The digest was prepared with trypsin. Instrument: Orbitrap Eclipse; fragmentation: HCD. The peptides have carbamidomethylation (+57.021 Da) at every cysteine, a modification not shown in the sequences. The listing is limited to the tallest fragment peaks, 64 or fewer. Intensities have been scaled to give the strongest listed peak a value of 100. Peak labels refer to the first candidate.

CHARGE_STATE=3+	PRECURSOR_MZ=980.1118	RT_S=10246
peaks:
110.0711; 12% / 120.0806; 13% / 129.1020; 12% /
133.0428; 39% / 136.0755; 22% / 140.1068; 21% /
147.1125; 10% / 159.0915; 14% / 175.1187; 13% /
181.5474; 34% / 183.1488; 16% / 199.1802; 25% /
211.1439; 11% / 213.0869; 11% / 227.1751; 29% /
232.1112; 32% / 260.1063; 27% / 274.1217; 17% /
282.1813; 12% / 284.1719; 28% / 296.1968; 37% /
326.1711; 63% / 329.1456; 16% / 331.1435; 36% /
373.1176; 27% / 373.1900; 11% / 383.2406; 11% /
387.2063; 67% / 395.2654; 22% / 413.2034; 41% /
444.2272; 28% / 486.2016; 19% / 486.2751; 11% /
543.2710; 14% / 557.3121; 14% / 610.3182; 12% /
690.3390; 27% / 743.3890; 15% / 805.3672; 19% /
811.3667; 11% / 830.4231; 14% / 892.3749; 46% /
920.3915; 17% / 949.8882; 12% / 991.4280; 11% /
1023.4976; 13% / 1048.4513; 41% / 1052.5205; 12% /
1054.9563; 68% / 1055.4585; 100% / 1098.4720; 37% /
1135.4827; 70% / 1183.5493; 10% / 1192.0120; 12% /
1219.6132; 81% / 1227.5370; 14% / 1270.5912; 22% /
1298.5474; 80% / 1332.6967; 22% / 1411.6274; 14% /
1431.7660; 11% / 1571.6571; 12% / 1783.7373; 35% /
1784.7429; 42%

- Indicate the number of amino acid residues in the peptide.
  25 residues long.

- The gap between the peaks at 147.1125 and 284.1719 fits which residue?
  For a gap of 137.0594, the match is histidine (H), with residue mass 137.0589.

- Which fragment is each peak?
  H immonium 110.0711
F immonium 120.0806
y1-H2O 129.1020
C(cam) immonium 133.0428
Y immonium 136.0755
y1 147.1125
W immonium 159.0915
PL-CO internal 183.1488
a2 199.1802
PL internal 211.1439
DP internal 213.0869
b2 227.1751
CV-CO internal 232.1112
CV internal 260.1063
LC internal 274.1217
y2 284.1719
PLD internal 326.1711
CVA internal 331.1435
PDC internal 373.1176
LCV internal 373.1900
y3 383.2406
b3 387.2063
SPLD internal 413.2034
LCVA internal 444.2272
PDCI internal 486.2016
b4 486.2751
y4 543.2710
b5 557.3121
y5 690.3390
b6 743.3890
y6 805.3672
b7 830.4231
y15^2 892.3749
y7 920.3915
y16^2 949.8882
y8 991.4280
y9 1048.4513
y18^2 1054.9563
y18^2 M+1 1055.4585
y19^2 1098.4720
y10 1135.4827
y11 1298.5474
y12 1411.6274
y13 1571.6571
y15 1783.7373
y15 M+1 1784.7429

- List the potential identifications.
  LLCVAWSPLDPDCIYSGADDFCVHK (confidence 0.99)

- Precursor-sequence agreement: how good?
  The calculated value is m/z 980.1118, and the resulting error is 0.0 ppm.

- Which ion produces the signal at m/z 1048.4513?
  At m/z 1048.4513 the ion is y9, which denotes the last 9 residues (GADDFCVHK), charge 1+.

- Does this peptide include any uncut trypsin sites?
  Missed cleavages: none.

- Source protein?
  Gem-associated protein 5 (GEMIN5, Q8TEQ6, Homo sapiens), residues 685 to 709.